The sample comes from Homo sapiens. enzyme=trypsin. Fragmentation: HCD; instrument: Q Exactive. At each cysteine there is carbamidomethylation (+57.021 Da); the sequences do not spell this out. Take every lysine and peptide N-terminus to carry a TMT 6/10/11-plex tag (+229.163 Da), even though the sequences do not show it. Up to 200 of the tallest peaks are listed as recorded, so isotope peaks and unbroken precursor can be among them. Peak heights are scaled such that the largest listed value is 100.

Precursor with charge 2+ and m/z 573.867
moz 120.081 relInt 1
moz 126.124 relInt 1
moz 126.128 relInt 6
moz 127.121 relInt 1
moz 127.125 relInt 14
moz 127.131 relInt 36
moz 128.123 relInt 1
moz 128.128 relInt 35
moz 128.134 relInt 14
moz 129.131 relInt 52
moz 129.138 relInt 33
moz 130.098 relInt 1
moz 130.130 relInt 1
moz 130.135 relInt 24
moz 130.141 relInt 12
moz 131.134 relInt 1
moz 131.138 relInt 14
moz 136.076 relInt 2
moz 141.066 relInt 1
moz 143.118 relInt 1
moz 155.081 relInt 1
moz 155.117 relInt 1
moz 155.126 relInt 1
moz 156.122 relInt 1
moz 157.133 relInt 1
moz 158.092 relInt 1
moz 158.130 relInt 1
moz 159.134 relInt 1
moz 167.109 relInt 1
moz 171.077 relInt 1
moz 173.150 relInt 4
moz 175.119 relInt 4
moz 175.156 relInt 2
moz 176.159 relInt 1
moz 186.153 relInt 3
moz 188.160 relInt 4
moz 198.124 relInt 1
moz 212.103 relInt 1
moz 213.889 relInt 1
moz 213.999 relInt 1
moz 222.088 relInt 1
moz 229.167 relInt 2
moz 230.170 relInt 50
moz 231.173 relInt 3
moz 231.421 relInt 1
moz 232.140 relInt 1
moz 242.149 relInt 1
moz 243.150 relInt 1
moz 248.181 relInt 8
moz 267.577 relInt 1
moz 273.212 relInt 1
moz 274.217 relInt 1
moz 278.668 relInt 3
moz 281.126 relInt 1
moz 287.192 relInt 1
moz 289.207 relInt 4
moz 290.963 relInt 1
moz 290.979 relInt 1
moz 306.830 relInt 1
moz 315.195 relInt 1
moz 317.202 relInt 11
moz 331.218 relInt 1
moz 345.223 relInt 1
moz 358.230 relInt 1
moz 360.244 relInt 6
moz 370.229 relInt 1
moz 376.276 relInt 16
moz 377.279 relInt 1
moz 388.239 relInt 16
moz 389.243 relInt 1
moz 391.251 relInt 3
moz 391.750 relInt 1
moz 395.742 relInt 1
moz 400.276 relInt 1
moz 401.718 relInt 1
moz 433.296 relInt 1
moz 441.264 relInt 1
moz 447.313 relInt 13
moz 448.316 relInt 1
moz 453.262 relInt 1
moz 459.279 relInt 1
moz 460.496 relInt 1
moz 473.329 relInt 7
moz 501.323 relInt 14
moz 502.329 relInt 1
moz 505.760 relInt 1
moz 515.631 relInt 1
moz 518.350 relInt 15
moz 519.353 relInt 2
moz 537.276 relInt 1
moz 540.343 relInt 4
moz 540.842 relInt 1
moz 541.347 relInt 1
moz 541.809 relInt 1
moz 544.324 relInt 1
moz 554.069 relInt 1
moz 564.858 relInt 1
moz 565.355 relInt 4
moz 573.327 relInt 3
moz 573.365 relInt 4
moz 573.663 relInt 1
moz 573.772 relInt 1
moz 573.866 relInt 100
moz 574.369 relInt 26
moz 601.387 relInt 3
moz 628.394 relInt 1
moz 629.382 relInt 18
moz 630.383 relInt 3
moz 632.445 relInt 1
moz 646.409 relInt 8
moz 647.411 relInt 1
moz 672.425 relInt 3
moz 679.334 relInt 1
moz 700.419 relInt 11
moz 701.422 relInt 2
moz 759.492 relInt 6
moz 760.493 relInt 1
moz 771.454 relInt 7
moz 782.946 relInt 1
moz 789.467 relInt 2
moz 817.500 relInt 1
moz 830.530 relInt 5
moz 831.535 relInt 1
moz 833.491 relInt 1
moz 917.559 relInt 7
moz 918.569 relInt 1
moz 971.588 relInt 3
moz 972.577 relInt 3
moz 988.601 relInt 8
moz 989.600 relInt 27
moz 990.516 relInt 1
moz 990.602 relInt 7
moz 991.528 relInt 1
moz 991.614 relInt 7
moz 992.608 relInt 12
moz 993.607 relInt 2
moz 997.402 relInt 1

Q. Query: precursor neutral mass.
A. First m/z − 1.00728, then × 2: 1145.719 Da.

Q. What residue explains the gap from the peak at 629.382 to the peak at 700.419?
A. With a residue mass of 71.037, alanine (A) matches the gap of 71.037.

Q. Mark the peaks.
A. 376.276 is y_1 +K, 447.313 is y_2 +A, 518.350 is y_3 +A, 646.409 is y_4 +Q, 759.492 is y_5 +L, 830.530 is y_6 +A, 317.202 is b_1 +S, 388.239 is b_2 +A, 501.323 is b_3 +L, 629.382 is b_4 +Q, 700.419 is b_5 +A, 771.454 is b_6 +A, 628.394 is y_4-H2O, 315.195 is y_4-NH3^2, 370.229 is b_2-H2O, 289.207 is a_1, 360.244 is a_2, 473.329 is a_3, 601.387 is a_4, 672.425 is a_5, 564.858 is prec-H2O^2, 565.355 is prec-NH3^2, 573.866 is prec^2, 242.149 is internal-LQ, 230.170 is intact tag, 126.124 is reporter, 126.128 is reporter, 127.121 is reporter, 127.125 is reporter, 127.131 is reporter, 128.123 is reporter, 128.128 is reporter, 128.134 is reporter, 129.131 is reporter, 129.138 is reporter, 130.130 is reporter, 130.135 is reporter, 130.141 is reporter, 131.134 is reporter, 131.138 is reporter, 231.173 is intact tag+i, 377.279 is y_1+i, 389.243 is b_2+i, 448.316 is y_2+i, 502.329 is b_3+i, 519.353 is y_3+i, 574.369 is prec^2+i, 630.383 is b_4+i, 647.411 is y_4+i, 701.422 is b_5+i, 760.493 is y_5+i, 831.535 is y_6+i

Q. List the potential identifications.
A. SALQAAK
Assignment confidence: probable
Competing matches: SAIQAAK (unlikely)

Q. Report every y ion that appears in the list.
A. y1, y2, y3, y4, y5 and y6.

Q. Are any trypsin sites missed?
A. No missed sites.